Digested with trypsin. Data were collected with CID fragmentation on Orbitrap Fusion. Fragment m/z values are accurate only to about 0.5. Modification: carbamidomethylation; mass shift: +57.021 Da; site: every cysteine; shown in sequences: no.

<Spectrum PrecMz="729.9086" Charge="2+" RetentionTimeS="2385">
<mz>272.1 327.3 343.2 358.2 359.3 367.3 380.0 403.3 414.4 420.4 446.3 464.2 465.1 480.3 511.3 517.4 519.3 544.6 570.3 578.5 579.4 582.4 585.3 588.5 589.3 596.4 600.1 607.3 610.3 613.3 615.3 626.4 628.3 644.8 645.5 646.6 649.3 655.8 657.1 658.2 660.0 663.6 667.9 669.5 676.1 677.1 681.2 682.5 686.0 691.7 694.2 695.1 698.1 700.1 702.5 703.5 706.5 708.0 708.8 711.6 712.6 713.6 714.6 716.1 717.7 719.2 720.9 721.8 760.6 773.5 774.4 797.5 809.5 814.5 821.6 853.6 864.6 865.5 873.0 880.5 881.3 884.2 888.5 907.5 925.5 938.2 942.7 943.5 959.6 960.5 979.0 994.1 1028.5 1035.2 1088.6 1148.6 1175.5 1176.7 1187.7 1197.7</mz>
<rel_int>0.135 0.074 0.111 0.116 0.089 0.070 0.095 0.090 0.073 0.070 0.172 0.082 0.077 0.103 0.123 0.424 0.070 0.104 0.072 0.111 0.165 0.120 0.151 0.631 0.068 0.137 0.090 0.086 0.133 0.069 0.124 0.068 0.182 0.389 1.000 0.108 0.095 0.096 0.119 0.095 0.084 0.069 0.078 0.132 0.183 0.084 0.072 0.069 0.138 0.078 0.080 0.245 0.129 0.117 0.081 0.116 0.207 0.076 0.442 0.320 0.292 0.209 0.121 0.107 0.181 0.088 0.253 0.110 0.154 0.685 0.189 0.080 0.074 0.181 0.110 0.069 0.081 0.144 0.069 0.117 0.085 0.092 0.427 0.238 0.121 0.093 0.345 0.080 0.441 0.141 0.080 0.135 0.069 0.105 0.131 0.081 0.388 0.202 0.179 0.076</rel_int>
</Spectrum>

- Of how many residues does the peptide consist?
  Its length is 14 residues.

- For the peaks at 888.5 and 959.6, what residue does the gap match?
  Taking the difference yields 71.1, in agreement with alanine (A), residue mass 71.0.

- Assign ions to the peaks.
  y(4) at 446.3; y(5) at 517.4; y(6) at 645.5; y(7) at 773.5; y(8) at 888.5; y(9) at 959.6; y(9)^2 at 480.3; y(10) at 1088.6; y(11) at 1175.5; y(11)^2 at 588.5; y(12)^2 at 644.8; b(8) at 814.5; b(12) at 1197.7; b(8)-NH3 at 797.5; b(9)-NH3 at 925.5; a(4) at 343.2; precursor-H2O^2 at 720.9; y(6) iso1 at 646.6; y(7) iso1 at 774.4; y(9) iso1 at 960.5; y(11) iso1 at 1176.7

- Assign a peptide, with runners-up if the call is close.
  1. GLISEADKQAALSR (99%)